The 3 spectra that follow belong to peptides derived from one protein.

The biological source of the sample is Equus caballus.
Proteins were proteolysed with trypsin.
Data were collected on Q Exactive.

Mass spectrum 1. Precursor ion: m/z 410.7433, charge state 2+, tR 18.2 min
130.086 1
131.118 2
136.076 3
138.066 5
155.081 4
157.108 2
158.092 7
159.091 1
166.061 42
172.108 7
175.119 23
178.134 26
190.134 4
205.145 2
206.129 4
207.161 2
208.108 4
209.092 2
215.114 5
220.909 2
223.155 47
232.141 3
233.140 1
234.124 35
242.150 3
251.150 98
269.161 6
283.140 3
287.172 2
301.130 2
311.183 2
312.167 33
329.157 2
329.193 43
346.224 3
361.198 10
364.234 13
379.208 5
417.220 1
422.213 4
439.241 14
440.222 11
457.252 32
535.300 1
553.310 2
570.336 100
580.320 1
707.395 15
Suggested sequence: LHLQPGR (prob. 0.99)
Marked peaks: 155.081: PG internal, 157.108: y1-H2O+, 158.092: y1-NH3+, 175.119: y1+, 215.114: y2-NH3+, 223.155: a2+, 232.141: y2+, 233.140: b2-H2O+, 242.150: LQ internal, 251.150: b2+, 283.140: QPG internal, 311.183: y3-H2O+, 312.167: y3-NH3+, 329.193: y3+, 346.224: b3-H2O+, 364.234: b3+, 379.208: HLQ internal, 439.241: y4-H2O+, 440.222: y4-NH3+, 457.252: y4+, 553.310: y5-NH3+, 570.336: y5+, 707.395: y6+

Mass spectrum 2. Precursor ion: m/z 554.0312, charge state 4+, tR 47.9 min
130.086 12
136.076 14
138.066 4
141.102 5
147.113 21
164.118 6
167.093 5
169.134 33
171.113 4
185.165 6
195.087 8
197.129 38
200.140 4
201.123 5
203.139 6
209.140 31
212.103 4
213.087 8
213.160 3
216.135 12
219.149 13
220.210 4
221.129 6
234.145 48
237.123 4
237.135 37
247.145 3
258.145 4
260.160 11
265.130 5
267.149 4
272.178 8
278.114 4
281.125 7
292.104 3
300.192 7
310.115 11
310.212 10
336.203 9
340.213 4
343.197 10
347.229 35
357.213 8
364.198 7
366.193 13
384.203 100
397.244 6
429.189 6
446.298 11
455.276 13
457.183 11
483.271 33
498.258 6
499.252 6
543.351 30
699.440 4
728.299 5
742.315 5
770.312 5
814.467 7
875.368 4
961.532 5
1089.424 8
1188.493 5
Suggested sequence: FVHVPDTFDGHFDGVPVISK (prob. 0.99)
Marked peaks: 130.086: y1-NH3+, 147.113: y1+, 167.093: GH-CO internal, 169.134: VP-CO internal, 185.165: VI-CO internal, 195.087: GH internal, 197.129: VP internal, 201.123: IS internal, 209.140: VH-CO internal, 213.087: PD internal, 213.160: VI internal, 216.135: y2-H2O+, 219.149: a2+, 234.145: y2+, 237.135: VH internal, 247.145: b2+, 272.178: y5++, 300.192: VIS internal, 310.115: DGH internal, 310.212: PVI internal, 336.203: VHV internal, 347.229: y3+, 366.193: b3-H2O+, 384.203: b3+, 397.244: PVIS internal, 446.298: y4+, 455.276: a4+, 457.183: FDGH internal, 483.271: b4+, 543.351: y5+, 699.440: y7+, 814.467: y8+, 961.532: y9+

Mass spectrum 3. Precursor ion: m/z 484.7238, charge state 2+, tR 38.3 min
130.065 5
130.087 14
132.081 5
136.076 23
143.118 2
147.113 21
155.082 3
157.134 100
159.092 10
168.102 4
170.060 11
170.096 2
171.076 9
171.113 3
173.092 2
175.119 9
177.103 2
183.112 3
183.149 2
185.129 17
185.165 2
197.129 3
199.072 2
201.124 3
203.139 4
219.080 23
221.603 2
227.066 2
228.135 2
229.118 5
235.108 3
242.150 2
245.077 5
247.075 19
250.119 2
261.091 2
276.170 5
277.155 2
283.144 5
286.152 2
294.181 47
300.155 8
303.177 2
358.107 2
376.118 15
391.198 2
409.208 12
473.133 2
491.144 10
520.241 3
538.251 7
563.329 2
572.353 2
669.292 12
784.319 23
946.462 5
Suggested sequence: ALDMEDFK (prob. 0.99)
Marked peaks: 130.087: y1-NH3+, 147.113: y1+, 157.134: a2+, 185.129: b2+, 201.124: LD-CO internal, 219.080: DM-CO internal, 227.066: ED-H2O internal, 229.118: LD internal, 245.077: ED internal, 247.075: DM internal, 261.091: ME internal, 276.170: y2-H2O+, 277.155: y2-NH3+, 294.181: y2+, 300.155: b3+, 358.107: DME-H2O internal, 376.118: DME internal, 391.198: y3-H2O+, 409.208: y3+, 491.144: DMED internal, 520.241: y4-H2O+, 538.251: y4+, 669.292: y5+, 784.319: y6+

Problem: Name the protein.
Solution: Inter-alpha-trypsin inhibitor heavy chain 2 (ITIH2, F7DAF6).

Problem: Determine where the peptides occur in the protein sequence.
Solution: ALDMEDFK (159-166), LHLQPGR (198-204), FVHVPDTFDGHFDGVPVISK (223-242).

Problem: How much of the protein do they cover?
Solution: Coverage: 35 of 946 residues, 4%.